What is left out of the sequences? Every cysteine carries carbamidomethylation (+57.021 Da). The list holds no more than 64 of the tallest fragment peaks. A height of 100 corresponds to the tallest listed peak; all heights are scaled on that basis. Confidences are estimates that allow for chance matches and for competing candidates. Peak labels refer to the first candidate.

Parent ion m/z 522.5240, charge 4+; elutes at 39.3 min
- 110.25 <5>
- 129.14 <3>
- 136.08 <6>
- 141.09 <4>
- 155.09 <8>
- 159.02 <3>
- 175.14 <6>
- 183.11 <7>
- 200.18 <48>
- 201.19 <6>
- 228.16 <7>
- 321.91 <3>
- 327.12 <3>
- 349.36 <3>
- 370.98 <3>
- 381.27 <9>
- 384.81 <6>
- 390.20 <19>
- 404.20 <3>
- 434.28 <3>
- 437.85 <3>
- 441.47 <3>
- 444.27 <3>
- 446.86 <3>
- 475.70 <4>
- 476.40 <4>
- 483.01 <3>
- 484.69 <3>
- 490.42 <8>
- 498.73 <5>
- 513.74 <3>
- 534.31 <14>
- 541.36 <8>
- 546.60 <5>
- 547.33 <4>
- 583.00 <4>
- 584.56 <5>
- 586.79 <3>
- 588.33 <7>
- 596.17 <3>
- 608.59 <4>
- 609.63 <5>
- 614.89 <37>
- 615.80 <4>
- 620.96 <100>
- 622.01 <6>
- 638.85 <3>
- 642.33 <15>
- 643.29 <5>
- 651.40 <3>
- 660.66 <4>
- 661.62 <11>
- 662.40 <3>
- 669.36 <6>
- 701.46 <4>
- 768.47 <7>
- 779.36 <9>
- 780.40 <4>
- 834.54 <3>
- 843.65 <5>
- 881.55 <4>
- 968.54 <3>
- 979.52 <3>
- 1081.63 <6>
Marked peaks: y1+ (175.14), y3+ (404.20), y4+ (541.36), y5+ (642.33), y6+ (779.36), y8+ (979.52), y16+++ (620.96), b2+ (228.16), y6-H2O++ (381.27), y16-H2O+++ (614.89), a2+ (200.18), y6++ or b7-H2O++ (390.20), y5+ isotope (643.29)
Best match: NIPNRDSVVISLHTHNDR
Est. probability: 0.99
PTMs: none
Cleavages seen: 7 of 17
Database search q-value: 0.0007
Measured neutral mass: 2086.067 Da
Stretches of unproven order: N1-I2, P3-I10, S11-L12, N16-D17

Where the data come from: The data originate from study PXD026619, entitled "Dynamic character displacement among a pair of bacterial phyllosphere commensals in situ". The study covers Rhizobium sp. Leaf68 and Sphingomonas sp. Leaf257. Protease: trypsin. Peptides were fragmented with HCD and the spectra were recorded on Orbitrap Fusion. Expect fragment mass errors of up to 0.5 m/z.